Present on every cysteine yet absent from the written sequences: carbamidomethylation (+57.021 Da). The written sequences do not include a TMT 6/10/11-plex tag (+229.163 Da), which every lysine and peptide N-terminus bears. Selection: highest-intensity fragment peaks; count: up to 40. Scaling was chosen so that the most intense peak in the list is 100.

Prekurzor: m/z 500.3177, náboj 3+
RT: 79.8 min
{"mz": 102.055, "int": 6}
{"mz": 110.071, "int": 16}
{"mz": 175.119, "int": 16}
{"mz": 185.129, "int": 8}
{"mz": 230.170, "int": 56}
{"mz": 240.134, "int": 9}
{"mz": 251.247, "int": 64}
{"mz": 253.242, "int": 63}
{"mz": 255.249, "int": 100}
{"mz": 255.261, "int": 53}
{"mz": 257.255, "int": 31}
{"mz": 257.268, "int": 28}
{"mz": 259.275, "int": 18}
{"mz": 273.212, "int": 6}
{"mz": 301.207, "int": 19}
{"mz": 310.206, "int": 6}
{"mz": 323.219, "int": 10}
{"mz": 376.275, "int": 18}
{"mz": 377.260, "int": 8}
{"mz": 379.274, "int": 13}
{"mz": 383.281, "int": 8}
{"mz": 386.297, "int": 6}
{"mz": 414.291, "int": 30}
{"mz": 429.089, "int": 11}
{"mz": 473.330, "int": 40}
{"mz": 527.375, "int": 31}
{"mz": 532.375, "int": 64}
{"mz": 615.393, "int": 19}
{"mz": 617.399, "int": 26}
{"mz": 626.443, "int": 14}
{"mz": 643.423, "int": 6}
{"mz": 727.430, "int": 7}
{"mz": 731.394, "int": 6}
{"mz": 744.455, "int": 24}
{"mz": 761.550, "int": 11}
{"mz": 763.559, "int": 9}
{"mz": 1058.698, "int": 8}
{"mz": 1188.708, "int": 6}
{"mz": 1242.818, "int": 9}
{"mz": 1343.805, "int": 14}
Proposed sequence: AIIVEPDKR - very strong, 99%
Mods: only the fixed ones | Molecular formula: C62[13C]8H121N15[15N]2O18 | Theoretical neutral mass: 1497.9285 Da | Mass error: +1.9 ppm | Explained intensity: 31% | Precursor neutral mass: 1497.931 Da
Marked peaks:
{"mz": 102.055, "int": 6} [immonium E]
{"mz": 110.071, "int": 16} [?]
{"mz": 175.119, "int": 16} [y1]
{"mz": 185.129, "int": 8} [?]
{"mz": 230.170, "int": 56} [whole tag]
{"mz": 240.134, "int": 9} [?]
{"mz": 251.247, "int": 64} [?]
{"mz": 253.242, "int": 63} [?]
{"mz": 255.249, "int": 100} [?]
{"mz": 255.261, "int": 53} [?]
{"mz": 257.255, "int": 31} [?]
{"mz": 257.268, "int": 28} [?]
{"mz": 259.275, "int": 18} [?]
{"mz": 273.212, "int": 6} [a1]
{"mz": 301.207, "int": 19} [b1]
{"mz": 310.206, "int": 6} [?]
{"mz": 323.219, "int": 10} [?]
{"mz": 376.275, "int": 18} [?]
{"mz": 377.260, "int": 8} [?]
{"mz": 379.274, "int": 13} [?]
{"mz": 383.281, "int": 8} [?]
{"mz": 386.297, "int": 6} [a2]
{"mz": 414.291, "int": 30} [b2]
{"mz": 429.089, "int": 11} [?]
{"mz": 473.330, "int": 40} [?]
{"mz": 527.375, "int": 31} [b3]
{"mz": 532.375, "int": 64} [y2]
{"mz": 615.393, "int": 19} [?]
{"mz": 617.399, "int": 26} [?]
{"mz": 626.443, "int": 14} [b4]
{"mz": 643.423, "int": 6} [?]
{"mz": 727.430, "int": 7} [y4-NH3]
{"mz": 731.394, "int": 6} [?]
{"mz": 744.455, "int": 24} [y4]
{"mz": 761.550, "int": 11} [?]
{"mz": 763.559, "int": 9} [?]
{"mz": 1058.698, "int": 8} [?]
{"mz": 1188.708, "int": 6} [?]
{"mz": 1242.818, "int": 9} [?]
{"mz": 1343.805, "int": 14} [?]

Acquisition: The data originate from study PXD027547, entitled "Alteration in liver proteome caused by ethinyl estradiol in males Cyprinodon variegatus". Biological source: Cyprinodon variegatus. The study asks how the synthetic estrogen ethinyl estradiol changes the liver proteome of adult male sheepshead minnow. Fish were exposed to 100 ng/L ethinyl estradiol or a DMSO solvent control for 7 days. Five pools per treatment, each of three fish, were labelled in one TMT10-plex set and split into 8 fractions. Sample conditions: run type: fraction series; material: liver; sex: male; TMT mix: 5 ethinyl estradiol 100 ng/L pools and 5 solvent control (DMSO) pools; time: 7 days exposure. The enzyme used for digestion was trypsin. Measurements were performed with LTQ Orbitrap Elite as the instrument.